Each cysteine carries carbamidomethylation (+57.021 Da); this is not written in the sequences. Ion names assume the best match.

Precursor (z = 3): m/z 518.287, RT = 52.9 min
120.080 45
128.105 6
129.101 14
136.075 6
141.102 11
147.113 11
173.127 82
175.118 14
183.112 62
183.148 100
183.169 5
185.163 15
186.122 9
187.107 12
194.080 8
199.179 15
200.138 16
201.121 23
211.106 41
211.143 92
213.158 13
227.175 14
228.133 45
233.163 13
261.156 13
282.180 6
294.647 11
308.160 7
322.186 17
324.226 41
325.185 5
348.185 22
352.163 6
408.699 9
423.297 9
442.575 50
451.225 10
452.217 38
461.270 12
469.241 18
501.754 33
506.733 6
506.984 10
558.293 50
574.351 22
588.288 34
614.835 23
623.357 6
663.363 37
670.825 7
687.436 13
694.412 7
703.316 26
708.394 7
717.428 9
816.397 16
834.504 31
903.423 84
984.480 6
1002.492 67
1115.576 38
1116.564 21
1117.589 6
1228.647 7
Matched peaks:
m/z 175.12: y1
m/z 322.19: y2
m/z 451.23: y3
m/z 588.29: y4
m/z 294.65: y4^2
m/z 703.32: y5
m/z 352.16: y5^2
m/z 816.40: y6
m/z 408.70: y6^2
m/z 903.42: y7
m/z 452.22: y7^2
m/z 1002.49: y8
m/z 501.75: y8^2
m/z 1115.58: y9
m/z 558.29: y9^2
m/z 1228.65: y10
m/z 614.84: y10^2
m/z 663.36: y11^2
m/z 442.58: y11^3
m/z 228.13: b2
m/z 325.19: b3
m/z 984.48: y8-H2O
m/z 211.11: b2-NH3
m/z 308.16: b3-NH3
m/z 200.14: a2
m/z 173.13: internal-SL-CO
m/z 183.11: internal-SL-H2O
m/z 183.15: internal-PL-CO
m/z 185.16: internal-IV-CO
m/z 187.11: internal-VS
m/z 199.18: internal-LI-CO
m/z 201.12: internal-SL
m/z 211.14: internal-PL
m/z 213.16: internal-IV
m/z 227.18: internal-LI
m/z 324.23: internal-PLI
m/z 423.30: internal-PLIV
m/z 120.08: immonium F
Ranking:
1) LNPLIVSLDHEFR (99%)
Modifications: none; Chemical formula: C71H113N19O20; Calculated monoisotopic mass: 1551.8409 Da; Intensity explained: 80%; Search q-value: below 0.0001; Source protein: MATH domain-containing protein (pqn-87, G2HK03); Position in protein: 724-736; Order not shown by the fragments: L1-N2

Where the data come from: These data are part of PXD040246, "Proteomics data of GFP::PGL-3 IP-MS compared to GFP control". Material from Caenorhabditis elegans was analysed. Recorded for this sample: material: embryos; treatment: heat stress (26 °C); extract: GFP-Trap immunoprecipitation. Cleavage enzyme: trypsin. Spectra from Orbitrap Exploris 480, fragmentation method HCD.